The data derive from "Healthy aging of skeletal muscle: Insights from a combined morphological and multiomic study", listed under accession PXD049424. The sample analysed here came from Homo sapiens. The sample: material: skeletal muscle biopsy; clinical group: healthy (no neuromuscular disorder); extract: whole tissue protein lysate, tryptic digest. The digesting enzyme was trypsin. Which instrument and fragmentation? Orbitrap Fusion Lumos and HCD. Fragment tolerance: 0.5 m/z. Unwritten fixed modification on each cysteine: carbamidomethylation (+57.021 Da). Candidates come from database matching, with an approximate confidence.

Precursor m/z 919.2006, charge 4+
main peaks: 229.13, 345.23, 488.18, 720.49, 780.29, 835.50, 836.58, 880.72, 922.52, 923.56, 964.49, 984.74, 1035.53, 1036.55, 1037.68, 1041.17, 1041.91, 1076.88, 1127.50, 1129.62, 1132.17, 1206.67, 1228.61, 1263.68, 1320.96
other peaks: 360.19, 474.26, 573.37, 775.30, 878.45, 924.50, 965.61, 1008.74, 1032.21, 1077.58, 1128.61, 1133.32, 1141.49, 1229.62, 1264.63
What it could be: {"KIEFEQFLPMMQAISNNKD[-18.0106]QATYEDFVEGLR": "50%", "KIEFEQFLPMMQAIS[-18.0106]NNKDQATYEDFVEGLR": "20%", "KIEFEQFLPMMQAISNNKDQAT[-18.0106]YEDFVEGLR": "10%"}
Neutral mass: 3672.773 Da
Annotation, taking the likeliest candidate: 345.23 y3, 474.26 y4, 573.37 y5, 720.49 y6, 775.30 b6, 835.50 y7, 880.72 y23^3, 922.52 b7, 964.49 y8, 965.61 y8 isotope, 984.74 y17^2, 1032.21 y18-H2O^2, 1035.53 b8, 1036.55 b8 isotope, 1041.17 y18^2, 1076.88 y19^2, 1127.50 y9, 1128.61 y9 isotope, 1129.62 b29^3, 1228.61 y10, 1229.62 y10 isotope, 1263.68 b10, 1264.63 b10 isotope